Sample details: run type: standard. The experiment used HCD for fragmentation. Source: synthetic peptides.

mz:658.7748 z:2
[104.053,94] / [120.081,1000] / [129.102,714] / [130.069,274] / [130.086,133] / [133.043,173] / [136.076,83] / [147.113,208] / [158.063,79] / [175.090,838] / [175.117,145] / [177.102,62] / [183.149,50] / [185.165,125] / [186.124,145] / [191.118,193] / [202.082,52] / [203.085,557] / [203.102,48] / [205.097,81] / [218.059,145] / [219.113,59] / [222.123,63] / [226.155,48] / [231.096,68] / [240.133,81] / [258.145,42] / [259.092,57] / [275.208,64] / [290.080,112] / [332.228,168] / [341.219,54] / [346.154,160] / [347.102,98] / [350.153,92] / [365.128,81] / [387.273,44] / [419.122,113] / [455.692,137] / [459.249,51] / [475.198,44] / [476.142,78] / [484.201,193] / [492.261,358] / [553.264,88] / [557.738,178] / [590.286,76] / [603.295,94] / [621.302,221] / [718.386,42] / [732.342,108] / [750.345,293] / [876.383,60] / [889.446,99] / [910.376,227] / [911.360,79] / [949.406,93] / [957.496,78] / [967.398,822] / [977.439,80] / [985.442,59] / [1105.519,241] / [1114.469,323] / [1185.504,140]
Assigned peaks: imm M 104.053; imm F 120.081; y1-H2O 129.102; y1-NH3 130.086; imm C(cam) 133.043; y1 147.113; a2 175.090; internal FG-CO 177.102; internal GK 186.124; internal AF-CO 191.118; b2 203.085; internal FG 205.097; internal GC[Carbamidomethyl] 218.059; internal AF 219.113; internal EE-CO 231.096; internal EE 259.092; y2 275.208; internal C[Carbamidomethyl]E 290.080; y3 332.228; internal C[Carbamidomethyl]GK 346.154; internal GC[Carbamidomethyl]E 347.102; b3 350.153; internal FGC[Carbamidomethyl] 365.128; internal C[Carbamidomethyl]EE 419.122; y7++ 455.692; y8-H2O++ 475.198; internal GC[Carbamidomethyl]EE 476.142; y8++ 484.201; y4 492.261; y9++ 557.738; y5-H2O 603.295; y5 621.302; y6-H2O 732.342; y6 750.345; y7 910.376; y8 967.398; y9 1114.469; y10 1185.504
Suggested sequence: MAFGC[Carbamidomethyl]EEC[Carbamidomethyl]GKK (secure)
Modified residues: carbamidomethylation on C5 and carbamidomethylation on C8; Molecular formula: C53H85N15O18S3; Monoisotopic mass: 1315.5359 Da; Error: -0.7 ppm; Explained intensity: 79%; Cleavages seen: 10 of 10; Precursor neutral mass: 1315.535 Da